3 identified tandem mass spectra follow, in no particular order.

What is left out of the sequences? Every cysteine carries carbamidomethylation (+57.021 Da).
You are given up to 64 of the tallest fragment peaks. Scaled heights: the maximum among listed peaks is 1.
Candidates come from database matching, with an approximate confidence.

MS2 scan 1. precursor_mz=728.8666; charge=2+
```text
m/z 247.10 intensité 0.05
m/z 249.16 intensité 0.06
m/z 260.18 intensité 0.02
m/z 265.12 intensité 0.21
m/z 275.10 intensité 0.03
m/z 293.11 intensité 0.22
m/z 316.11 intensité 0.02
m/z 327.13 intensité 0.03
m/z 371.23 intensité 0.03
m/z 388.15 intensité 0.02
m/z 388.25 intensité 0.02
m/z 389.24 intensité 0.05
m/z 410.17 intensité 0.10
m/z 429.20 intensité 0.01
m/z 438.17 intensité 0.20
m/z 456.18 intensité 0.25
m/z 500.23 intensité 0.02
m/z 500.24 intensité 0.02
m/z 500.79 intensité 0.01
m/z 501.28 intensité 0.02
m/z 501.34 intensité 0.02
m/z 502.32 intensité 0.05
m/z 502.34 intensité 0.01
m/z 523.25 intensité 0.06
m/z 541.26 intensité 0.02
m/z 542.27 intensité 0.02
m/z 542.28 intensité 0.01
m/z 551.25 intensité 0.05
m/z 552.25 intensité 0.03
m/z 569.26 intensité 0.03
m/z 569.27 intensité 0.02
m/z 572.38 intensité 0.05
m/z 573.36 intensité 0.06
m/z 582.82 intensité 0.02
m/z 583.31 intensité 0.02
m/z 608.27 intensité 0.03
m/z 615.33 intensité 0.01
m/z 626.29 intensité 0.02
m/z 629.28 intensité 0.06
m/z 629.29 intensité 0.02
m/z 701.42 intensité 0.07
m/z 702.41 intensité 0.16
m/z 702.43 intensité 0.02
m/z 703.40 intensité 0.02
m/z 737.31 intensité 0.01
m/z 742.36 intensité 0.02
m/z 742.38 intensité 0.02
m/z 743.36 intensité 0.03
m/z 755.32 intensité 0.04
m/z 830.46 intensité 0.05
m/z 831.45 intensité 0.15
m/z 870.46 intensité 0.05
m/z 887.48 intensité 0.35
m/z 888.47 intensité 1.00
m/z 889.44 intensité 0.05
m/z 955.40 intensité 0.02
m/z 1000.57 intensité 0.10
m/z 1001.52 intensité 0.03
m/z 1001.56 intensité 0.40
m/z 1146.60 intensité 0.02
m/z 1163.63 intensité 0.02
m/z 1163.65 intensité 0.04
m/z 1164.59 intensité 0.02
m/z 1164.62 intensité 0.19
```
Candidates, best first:
  EYYIGEEALQ(deam)LK, 0.95
Modified residues: deamidation on Q10; Monoisotopic mass: 1455.7133 Da; Intensity explained: 68%; Protein match: Actin, cytoplasmic 2 (NEF87_003313, A0ABY6HUK8); Location: 54-65; Residues whose order the peaks leave open: E1-Y2, Q10-K12
Ions assigned:
```text
m/z 247.10 intensité 0.05 unassigned
m/z 249.16 intensité 0.06 unassigned
m/z 260.18 intensité 0.02 unassigned
m/z 265.12 intensité 0.21 a2
m/z 275.10 intensité 0.03 b2-18
m/z 293.11 intensité 0.22 b2
m/z 316.11 intensité 0.02 int(GEE)
m/z 327.13 intensité 0.03 unassigned
m/z 371.23 intensité 0.03 y3-18
m/z 388.15 intensité 0.02 unassigned
m/z 388.25 intensité 0.02 unassigned
m/z 389.24 intensité 0.05 y3
m/z 410.17 intensité 0.10 unassigned
m/z 429.20 intensité 0.01 int(IGEE)
m/z 438.17 intensité 0.20 b3-18
m/z 456.18 intensité 0.25 b3
m/z 500.23 intensité 0.02 unassigned
m/z 500.24 intensité 0.02 unassigned
m/z 500.79 intensité 0.01 unassigned
m/z 501.28 intensité 0.02 y9^2
m/z 501.34 intensité 0.02 unassigned
m/z 502.32 intensité 0.05 y4
m/z 502.34 intensité 0.01 unassigned
m/z 523.25 intensité 0.06 unassigned
m/z 541.26 intensité 0.02 a4
m/z 542.27 intensité 0.02 unassigned
m/z 542.28 intensité 0.01 unassigned
m/z 551.25 intensité 0.05 b4-18
m/z 552.25 intensité 0.03 unassigned
m/z 569.26 intensité 0.03 b4
m/z 569.27 intensité 0.02 unassigned
m/z 572.38 intensité 0.05 unassigned
m/z 573.36 intensité 0.06 y5
m/z 582.82 intensité 0.02 y10^2
m/z 583.31 intensité 0.02 unassigned
m/z 608.27 intensité 0.03 b5-18
m/z 615.33 intensité 0.01 unassigned
m/z 626.29 intensité 0.02 b5
m/z 629.28 intensité 0.06 unassigned
m/z 629.29 intensité 0.02 unassigned
m/z 701.42 intensité 0.07 unassigned
m/z 702.41 intensité 0.16 y6
m/z 702.43 intensité 0.02 unassigned
m/z 703.40 intensité 0.02 unassigned
m/z 737.31 intensité 0.01 b6-18
m/z 742.36 intensité 0.02 unassigned
m/z 742.38 intensité 0.02 unassigned
m/z 743.36 intensité 0.03 unassigned
m/z 755.32 intensité 0.04 b6
m/z 830.46 intensité 0.05 unassigned
m/z 831.45 intensité 0.15 y7
m/z 870.46 intensité 0.05 y8-18
m/z 887.48 intensité 0.35 unassigned
m/z 888.47 intensité 1.00 y8
m/z 889.44 intensité 0.05 unassigned
m/z 955.40 intensité 0.02 b8
m/z 1000.57 intensité 0.10 unassigned
m/z 1001.52 intensité 0.03 unassigned
m/z 1001.56 intensité 0.40 y9
m/z 1146.60 intensité 0.02 y10-18
m/z 1163.63 intensité 0.02 unassigned
m/z 1163.65 intensité 0.04 unassigned
m/z 1164.59 intensité 0.02 unassigned
m/z 1164.62 intensité 0.19 y10
```

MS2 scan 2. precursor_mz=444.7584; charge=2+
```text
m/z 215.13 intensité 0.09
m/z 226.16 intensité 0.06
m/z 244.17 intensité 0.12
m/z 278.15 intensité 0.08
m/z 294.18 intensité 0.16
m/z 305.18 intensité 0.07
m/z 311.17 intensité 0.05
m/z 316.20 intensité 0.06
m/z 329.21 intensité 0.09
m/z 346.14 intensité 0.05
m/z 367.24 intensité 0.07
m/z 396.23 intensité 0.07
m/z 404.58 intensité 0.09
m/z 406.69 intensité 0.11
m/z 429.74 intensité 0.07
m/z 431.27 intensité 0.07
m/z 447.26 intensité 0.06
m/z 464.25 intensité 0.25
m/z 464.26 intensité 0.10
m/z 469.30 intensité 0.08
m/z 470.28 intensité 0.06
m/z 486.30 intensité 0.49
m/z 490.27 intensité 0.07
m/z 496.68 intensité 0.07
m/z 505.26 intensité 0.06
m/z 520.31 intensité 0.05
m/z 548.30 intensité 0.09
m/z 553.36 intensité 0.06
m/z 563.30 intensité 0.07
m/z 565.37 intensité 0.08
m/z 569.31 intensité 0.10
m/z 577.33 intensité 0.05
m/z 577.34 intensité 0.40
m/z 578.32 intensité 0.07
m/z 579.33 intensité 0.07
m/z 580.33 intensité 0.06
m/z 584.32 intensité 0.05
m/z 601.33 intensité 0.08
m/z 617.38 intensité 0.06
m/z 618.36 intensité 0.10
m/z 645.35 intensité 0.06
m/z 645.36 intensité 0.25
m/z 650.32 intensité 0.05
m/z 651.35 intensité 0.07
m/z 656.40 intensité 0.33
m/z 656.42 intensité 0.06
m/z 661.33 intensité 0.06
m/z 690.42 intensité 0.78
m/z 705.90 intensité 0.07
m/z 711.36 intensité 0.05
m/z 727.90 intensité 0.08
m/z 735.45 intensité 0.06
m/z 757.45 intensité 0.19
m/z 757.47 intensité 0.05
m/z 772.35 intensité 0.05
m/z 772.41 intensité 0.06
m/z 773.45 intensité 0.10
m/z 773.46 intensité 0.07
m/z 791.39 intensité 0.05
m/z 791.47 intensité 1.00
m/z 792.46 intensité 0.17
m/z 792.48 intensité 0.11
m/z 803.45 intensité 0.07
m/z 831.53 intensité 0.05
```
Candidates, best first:
  PTLIGYPK, 0.90
Modified residues: none; Monoisotopic mass: 887.5117 Da; Intensity explained: 41%; Protein match: Actin, cytoplasmic 2 (NEF87_003313, A0ABY6HUK8); Location: 33-40; Specificity: one end was not made by the enzyme; Residues whose order the peaks leave open: G5-Y6, P7-K8
Ions assigned:
```text
m/z 215.13 intensité 0.09 unassigned
m/z 226.16 intensité 0.06 y2-18
m/z 244.17 intensité 0.12 y2
m/z 278.15 intensité 0.08 unassigned
m/z 294.18 intensité 0.16 b3-18
m/z 305.18 intensité 0.07 unassigned
m/z 311.17 intensité 0.05 unassigned
m/z 316.20 intensité 0.06 unassigned
m/z 329.21 intensité 0.09 unassigned
m/z 346.14 intensité 0.05 unassigned
m/z 367.24 intensité 0.07 unassigned
m/z 396.23 intensité 0.07 unassigned
m/z 404.58 intensité 0.09 unassigned
m/z 406.69 intensité 0.11 unassigned
m/z 429.74 intensité 0.07 unassigned
m/z 431.27 intensité 0.07 unassigned
m/z 447.26 intensité 0.06 int(LIGY)
m/z 464.25 intensité 0.25 y4
m/z 464.26 intensité 0.10 unassigned
m/z 469.30 intensité 0.08 unassigned
m/z 470.28 intensité 0.06 unassigned
m/z 486.30 intensité 0.49 unassigned
m/z 490.27 intensité 0.07 unassigned
m/z 496.68 intensité 0.07 unassigned
m/z 505.26 intensité 0.06 unassigned
m/z 520.31 intensité 0.05 unassigned
m/z 548.30 intensité 0.09 unassigned
m/z 553.36 intensité 0.06 unassigned
m/z 563.30 intensité 0.07 unassigned
m/z 565.37 intensité 0.08 unassigned
m/z 569.31 intensité 0.10 unassigned
m/z 577.33 intensité 0.05 unassigned
m/z 577.34 intensité 0.40 y5
m/z 578.32 intensité 0.07 unassigned
m/z 579.33 intensité 0.07 unassigned
m/z 580.33 intensité 0.06 unassigned
m/z 584.32 intensité 0.05 unassigned
m/z 601.33 intensité 0.08 unassigned
m/z 617.38 intensité 0.06 unassigned
m/z 618.36 intensité 0.10 unassigned
m/z 645.35 intensité 0.06 unassigned
m/z 645.36 intensité 0.25 b6
m/z 650.32 intensité 0.05 unassigned
m/z 651.35 intensité 0.07 unassigned
m/z 656.40 intensité 0.33 unassigned
m/z 656.42 intensité 0.06 unassigned
m/z 661.33 intensité 0.06 unassigned
m/z 690.42 intensité 0.78 y6
m/z 705.90 intensité 0.07 unassigned
m/z 711.36 intensité 0.05 unassigned
m/z 727.90 intensité 0.08 unassigned
m/z 735.45 intensité 0.06 unassigned
m/z 757.45 intensité 0.19 unassigned
m/z 757.47 intensité 0.05 unassigned
m/z 772.35 intensité 0.05 unassigned
m/z 772.41 intensité 0.06 unassigned
m/z 773.45 intensité 0.10 y7-18
m/z 773.46 intensité 0.07 unassigned
m/z 791.39 intensité 0.05 unassigned
m/z 791.47 intensité 1.00 y7
m/z 792.46 intensité 0.17 unassigned
m/z 792.48 intensité 0.11 unassigned
m/z 803.45 intensité 0.07 unassigned
m/z 831.53 intensité 0.05 unassigned
```

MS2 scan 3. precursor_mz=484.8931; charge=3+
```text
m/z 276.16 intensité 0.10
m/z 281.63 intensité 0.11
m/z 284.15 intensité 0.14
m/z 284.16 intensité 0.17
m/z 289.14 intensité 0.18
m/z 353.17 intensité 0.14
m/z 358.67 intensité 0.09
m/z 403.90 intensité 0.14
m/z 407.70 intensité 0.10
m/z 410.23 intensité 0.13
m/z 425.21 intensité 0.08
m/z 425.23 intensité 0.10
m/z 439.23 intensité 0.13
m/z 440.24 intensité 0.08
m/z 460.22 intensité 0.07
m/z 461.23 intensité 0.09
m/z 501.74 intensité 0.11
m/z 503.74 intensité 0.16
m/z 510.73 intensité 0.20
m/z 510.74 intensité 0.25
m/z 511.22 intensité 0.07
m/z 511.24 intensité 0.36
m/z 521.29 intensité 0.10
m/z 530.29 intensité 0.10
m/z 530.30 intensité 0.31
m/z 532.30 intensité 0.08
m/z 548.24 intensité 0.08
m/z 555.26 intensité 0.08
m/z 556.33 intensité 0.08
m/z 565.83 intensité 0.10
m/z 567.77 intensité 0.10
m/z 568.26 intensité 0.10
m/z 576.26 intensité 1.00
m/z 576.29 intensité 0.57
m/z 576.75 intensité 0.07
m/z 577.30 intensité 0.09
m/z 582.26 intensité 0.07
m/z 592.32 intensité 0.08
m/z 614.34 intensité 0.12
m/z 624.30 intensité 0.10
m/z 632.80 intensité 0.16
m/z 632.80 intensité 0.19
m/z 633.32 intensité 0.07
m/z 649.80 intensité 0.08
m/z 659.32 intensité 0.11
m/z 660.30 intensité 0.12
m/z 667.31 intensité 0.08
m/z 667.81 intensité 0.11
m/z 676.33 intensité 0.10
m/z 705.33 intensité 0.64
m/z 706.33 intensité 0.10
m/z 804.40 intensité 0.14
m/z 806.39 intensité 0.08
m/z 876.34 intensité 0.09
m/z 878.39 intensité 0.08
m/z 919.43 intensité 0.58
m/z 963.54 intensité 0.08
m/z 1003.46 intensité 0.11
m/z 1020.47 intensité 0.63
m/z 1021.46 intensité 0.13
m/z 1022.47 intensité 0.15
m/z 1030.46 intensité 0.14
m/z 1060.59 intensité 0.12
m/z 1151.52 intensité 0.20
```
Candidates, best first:
  TSIMTDVEHYTR, 0.99
Modified residues: none; Monoisotopic mass: 1451.6715 Da; Intensity explained: 51%; Protein match: Actin, cytoplasmic 2 (NEF87_003313, A0ABY6HUK8); Location: 42-53; Specificity: one end was not made by the enzyme; Residues whose order the peaks leave open: T11-R12
Ions assigned:
```text
m/z 276.16 intensité 0.10 y2
m/z 281.63 intensité 0.11 unassigned
m/z 284.15 intensité 0.14 unassigned
m/z 284.16 intensité 0.17 b3-18
m/z 289.14 intensité 0.18 unassigned
m/z 353.17 intensité 0.14 y5^2
m/z 358.67 intensité 0.09 unassigned
m/z 403.90 intensité 0.14 unassigned
m/z 407.70 intensité 0.10 unassigned
m/z 410.23 intensité 0.13 unassigned
m/z 425.21 intensité 0.08 unassigned
m/z 425.23 intensité 0.10 unassigned
m/z 439.23 intensité 0.13 y3
m/z 440.24 intensité 0.08 unassigned
m/z 460.22 intensité 0.07 y7^2
m/z 461.23 intensité 0.09 unassigned
m/z 501.74 intensité 0.11 y8-18^2
m/z 503.74 intensité 0.16 unassigned
m/z 510.73 intensité 0.20 unassigned
m/z 510.74 intensité 0.25 y8^2
m/z 511.22 intensité 0.07 unassigned
m/z 511.24 intensité 0.36 unassigned
m/z 521.29 intensité 0.10 unassigned
m/z 530.29 intensité 0.10 unassigned
m/z 530.30 intensité 0.31 unassigned
m/z 532.30 intensité 0.08 unassigned
m/z 548.24 intensité 0.08 unassigned
m/z 555.26 intensité 0.08 unassigned
m/z 556.33 intensité 0.08 unassigned
m/z 565.83 intensité 0.10 unassigned
m/z 567.77 intensité 0.10 unassigned
m/z 568.26 intensité 0.10 unassigned
m/z 576.26 intensité 1.00 y9^2
m/z 576.29 intensité 0.57 y4
m/z 576.75 intensité 0.07 unassigned
m/z 577.30 intensité 0.09 unassigned
m/z 582.26 intensité 0.07 unassigned
m/z 592.32 intensité 0.08 unassigned
m/z 614.34 intensité 0.12 unassigned
m/z 624.30 intensité 0.10 unassigned
m/z 632.80 intensité 0.16 unassigned
m/z 632.80 intensité 0.19 y10^2
m/z 633.32 intensité 0.07 unassigned
m/z 649.80 intensité 0.08 unassigned
m/z 659.32 intensité 0.11 unassigned
m/z 660.30 intensité 0.12 unassigned
m/z 667.31 intensité 0.08 y11-18^2
m/z 667.81 intensité 0.11 y11-17^2
m/z 676.33 intensité 0.10 y11^2
m/z 705.33 intensité 0.64 y5
m/z 706.33 intensité 0.10 unassigned
m/z 804.40 intensité 0.14 y6
m/z 806.39 intensité 0.08 unassigned
m/z 876.34 intensité 0.09 unassigned
m/z 878.39 intensité 0.08 unassigned
m/z 919.43 intensité 0.58 y7
m/z 963.54 intensité 0.08 unassigned
m/z 1003.46 intensité 0.11 y8-17
m/z 1020.47 intensité 0.63 y8
m/z 1021.46 intensité 0.13 unassigned
m/z 1022.47 intensité 0.15 unassigned
m/z 1030.46 intensité 0.14 unassigned
m/z 1060.59 intensité 0.12 unassigned
m/z 1151.52 intensité 0.20 y9
```

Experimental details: Material from Candidatus Lokiarchaeum ossiferum was analysed. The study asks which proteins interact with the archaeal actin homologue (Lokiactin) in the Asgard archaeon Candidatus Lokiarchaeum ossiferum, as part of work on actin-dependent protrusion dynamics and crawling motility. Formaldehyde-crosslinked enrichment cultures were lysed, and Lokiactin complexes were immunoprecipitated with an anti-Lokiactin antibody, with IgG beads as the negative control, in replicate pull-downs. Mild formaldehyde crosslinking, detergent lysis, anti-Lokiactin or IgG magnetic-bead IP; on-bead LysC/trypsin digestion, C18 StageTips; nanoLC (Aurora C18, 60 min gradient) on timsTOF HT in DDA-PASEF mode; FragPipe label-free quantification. Sample conditions: material: formaldehyde-crosslinked cell lysate; treatment: anti-Lokiactin antibody pull-down; extract: immunoprecipitation, on-bead digest. The protease used was trypsin. Acquisition was done on timsTOF HT.